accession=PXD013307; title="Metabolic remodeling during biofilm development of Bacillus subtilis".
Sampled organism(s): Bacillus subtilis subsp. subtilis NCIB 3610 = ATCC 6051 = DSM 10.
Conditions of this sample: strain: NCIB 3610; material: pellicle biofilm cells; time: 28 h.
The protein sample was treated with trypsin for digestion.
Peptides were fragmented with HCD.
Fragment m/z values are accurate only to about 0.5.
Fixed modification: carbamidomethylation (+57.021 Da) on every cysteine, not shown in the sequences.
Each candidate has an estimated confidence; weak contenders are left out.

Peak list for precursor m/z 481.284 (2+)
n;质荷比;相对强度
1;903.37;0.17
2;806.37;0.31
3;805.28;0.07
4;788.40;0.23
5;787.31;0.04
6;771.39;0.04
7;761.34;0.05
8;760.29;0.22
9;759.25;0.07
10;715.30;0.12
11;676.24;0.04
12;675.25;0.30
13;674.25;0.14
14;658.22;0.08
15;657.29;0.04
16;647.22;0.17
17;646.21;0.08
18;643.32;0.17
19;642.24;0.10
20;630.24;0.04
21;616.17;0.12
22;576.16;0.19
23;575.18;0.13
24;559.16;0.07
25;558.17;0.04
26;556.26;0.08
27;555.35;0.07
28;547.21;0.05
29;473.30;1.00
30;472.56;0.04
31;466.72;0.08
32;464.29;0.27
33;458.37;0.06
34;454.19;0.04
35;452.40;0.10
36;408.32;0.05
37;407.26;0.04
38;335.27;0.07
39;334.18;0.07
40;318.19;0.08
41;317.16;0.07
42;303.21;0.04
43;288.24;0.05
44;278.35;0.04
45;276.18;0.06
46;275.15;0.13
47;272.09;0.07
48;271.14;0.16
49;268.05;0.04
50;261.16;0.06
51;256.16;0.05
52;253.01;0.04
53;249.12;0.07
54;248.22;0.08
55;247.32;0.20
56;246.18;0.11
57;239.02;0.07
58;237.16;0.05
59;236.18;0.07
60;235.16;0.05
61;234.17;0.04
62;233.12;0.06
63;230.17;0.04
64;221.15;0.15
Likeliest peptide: RYSPAVLR
Conf.: 0.99
Other contenders: none in contention
Molecular formula: C43H72N14O11
Calculated monoisotopic mass: 960.5505 Da
Explained intensity: 16%
Bond coverage: 6 of 7
Marked peaks: 271.14 -> y2-17 | 303.21 -> b2-17 | 407.26 -> b3 | 458.37 -> y4 | 555.35 -> y5 | 558.17 -> b5-17 | 575.18 -> b5 | 642.24 -> y6 | 657.29 -> b6-17 | 674.25 -> b6 | 788.40 -> y7-17 | 805.28 -> y7